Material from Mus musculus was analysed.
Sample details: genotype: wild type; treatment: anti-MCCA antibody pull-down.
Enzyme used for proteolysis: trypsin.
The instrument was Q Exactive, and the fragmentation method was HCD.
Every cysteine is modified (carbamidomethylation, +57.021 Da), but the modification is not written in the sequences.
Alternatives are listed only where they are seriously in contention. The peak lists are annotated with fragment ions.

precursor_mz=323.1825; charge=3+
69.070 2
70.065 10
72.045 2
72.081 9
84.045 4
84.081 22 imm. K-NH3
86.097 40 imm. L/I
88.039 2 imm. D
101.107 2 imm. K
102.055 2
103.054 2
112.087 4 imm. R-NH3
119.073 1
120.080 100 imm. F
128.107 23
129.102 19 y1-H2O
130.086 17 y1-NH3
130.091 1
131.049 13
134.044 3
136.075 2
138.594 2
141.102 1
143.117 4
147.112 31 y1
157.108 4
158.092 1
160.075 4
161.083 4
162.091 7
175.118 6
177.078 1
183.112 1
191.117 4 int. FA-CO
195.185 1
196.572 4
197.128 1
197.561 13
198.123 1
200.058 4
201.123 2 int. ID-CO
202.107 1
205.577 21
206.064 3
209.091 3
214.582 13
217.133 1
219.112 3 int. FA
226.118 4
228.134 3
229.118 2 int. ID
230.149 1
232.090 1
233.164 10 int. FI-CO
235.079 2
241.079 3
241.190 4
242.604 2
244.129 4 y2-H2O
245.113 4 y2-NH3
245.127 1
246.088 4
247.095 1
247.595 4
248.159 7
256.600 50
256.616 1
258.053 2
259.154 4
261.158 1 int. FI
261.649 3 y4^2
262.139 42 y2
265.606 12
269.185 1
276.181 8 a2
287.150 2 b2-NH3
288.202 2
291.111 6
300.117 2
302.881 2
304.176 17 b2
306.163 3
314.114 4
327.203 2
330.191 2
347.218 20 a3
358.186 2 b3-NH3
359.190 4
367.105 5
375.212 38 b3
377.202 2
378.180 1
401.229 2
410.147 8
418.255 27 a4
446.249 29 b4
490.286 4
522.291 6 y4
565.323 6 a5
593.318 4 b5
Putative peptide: RFAAFIDK, probability 99%
Theoretical neutral mass: 966.5287 Da
Mass error: -3.1 ppm
Share of listed intensity explained: 59%
Measured neutral mass: 966.526 Da
Termini: one end was not made by the enzyme